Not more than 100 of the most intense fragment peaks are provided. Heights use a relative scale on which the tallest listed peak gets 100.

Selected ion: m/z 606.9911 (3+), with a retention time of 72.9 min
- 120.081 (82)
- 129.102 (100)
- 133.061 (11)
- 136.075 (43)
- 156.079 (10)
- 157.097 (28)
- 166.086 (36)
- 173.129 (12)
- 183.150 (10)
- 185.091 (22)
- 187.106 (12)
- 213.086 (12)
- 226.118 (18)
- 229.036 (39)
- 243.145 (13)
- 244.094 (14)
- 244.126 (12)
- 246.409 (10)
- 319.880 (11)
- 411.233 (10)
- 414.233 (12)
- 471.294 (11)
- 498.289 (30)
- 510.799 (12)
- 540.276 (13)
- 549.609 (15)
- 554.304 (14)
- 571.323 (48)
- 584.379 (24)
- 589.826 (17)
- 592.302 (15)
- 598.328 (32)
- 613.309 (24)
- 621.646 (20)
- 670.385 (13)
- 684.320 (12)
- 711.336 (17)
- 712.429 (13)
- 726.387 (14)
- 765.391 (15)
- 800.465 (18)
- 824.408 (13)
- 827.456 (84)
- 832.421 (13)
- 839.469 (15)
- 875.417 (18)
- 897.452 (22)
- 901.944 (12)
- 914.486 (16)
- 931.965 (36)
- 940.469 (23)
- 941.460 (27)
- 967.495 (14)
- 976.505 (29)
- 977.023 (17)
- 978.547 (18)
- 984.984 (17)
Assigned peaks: 166.09: y_1+ | 765.39: y_6+ | 471.29: b_4+ | 584.38: b_5+ | 712.43: b_6+ | 827.46: b_7+ | 414.23: b_7++ | 875.42: y_7-H2O+ | 120.08: imm F
Likeliest peptide: KTQLLQDVQDENKLF, probability 90%
Elemental formula: C80H131N21O27
Calculated monoisotopic mass: 1817.9523 Da
Protein: Kinectin (KTN1, Q86UP2)
Location: 959-973
Neutral mass: 1817.951 Da
Order not fixed by the main ion series: K1-L4, V8-Q9, D10-L14

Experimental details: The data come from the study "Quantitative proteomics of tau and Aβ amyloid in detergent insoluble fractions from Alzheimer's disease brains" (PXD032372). The biological material was derived from Homo sapiens. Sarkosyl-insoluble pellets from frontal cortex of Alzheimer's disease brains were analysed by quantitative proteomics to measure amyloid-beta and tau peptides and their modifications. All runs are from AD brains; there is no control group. The sample: material: frontal cortex; clinical group: Alzheimer's disease. Digestion protease: Lys-N. Precursors were fragmented using HCD; instrument: Orbitrap Eclipse.